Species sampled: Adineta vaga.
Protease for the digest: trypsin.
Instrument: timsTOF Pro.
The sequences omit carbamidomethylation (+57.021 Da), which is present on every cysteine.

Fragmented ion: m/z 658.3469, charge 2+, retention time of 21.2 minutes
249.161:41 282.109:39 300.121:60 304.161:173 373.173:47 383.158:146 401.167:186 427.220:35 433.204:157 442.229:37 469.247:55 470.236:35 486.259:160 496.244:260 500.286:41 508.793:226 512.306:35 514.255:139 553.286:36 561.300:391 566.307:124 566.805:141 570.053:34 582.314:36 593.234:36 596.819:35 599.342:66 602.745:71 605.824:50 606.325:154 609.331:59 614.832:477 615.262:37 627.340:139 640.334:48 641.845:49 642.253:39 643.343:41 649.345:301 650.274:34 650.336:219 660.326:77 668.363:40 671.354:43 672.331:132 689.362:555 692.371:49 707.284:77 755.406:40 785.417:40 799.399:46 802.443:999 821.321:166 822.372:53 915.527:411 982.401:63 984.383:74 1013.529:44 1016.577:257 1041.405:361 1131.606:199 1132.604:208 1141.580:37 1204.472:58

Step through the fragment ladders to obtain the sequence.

Precursor (2+) at m/z 658.3469: neutral mass 1314.679 Da.

y series, reading in from the C-terminus, initial value water plus a proton (19.018):
y2 304.161: +285.143 = possibly E + R, or V + W (order not shown)
y3 433.204: +129.043 = E
y4 561.300: +128.096 = K
y5 689.362: +128.062 = Q
y6 802.443: +113.081 = L/I
y7 915.527: +113.084 = L/I
y8 1016.577: +101.050 = T
y9 1131.606: +115.029 = D
Step from the last y ion to MH+: 184.08 = possibly P + S (order not shown)

b series from the N-terminal end, starting value H+ (1.007):
b 300.121: +299.114 = a stretch that the mass alone does not identify
b 401.167: +101.046 = T
b 514.255: +113.088 = L/I
b 627.340: +113.085 = L/I
b 755.406: +128.066 = Q
b 1141.580: +386.174 = a stretch that the mass alone does not identify
MH+ minus water minus the last b ion: 156.10 = R

From b 1141.580, y 304.161 and the neutral mass: 129.05 = E

The steps fix [184.08]DTLLQKEER, where a mass stands for residues that they leave open. Mass does not tell L from I, so L stands for either.

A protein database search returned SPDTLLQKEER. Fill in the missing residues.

184.08 = SP (calculated 184.085)
Calculated mass 1314.678 Da; observed 1314.679 Da.

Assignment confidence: almost certain
Identified fragments:
282.109	b3-H2O
300.121	b3
304.161	y2
373.173	a4
383.158	b4-H2O
401.167	b4
427.220	int PDTL
433.204	y3
486.259	a5
496.244	b5-H2O
500.286	y8-NH3^2
508.793	y8^2
514.255	b5
561.300	y4
566.307	y9^2
566.805	y9^2 isotope
599.342	a6
605.824	y10-H2O^2
606.325	y10-NH3^2
609.331	b6-H2O
614.832	y10^2
627.340	b6
649.345	precursor-H2O^2
668.363	int PDTLLQ
671.354	y5-H2O
672.331	y5-NH3
689.362	y5
755.406	b7
785.417	y6-NH3
802.443	y6
915.527	y7
1016.577	y8
1131.606	y9
1132.604	y9 isotope
1141.580	b10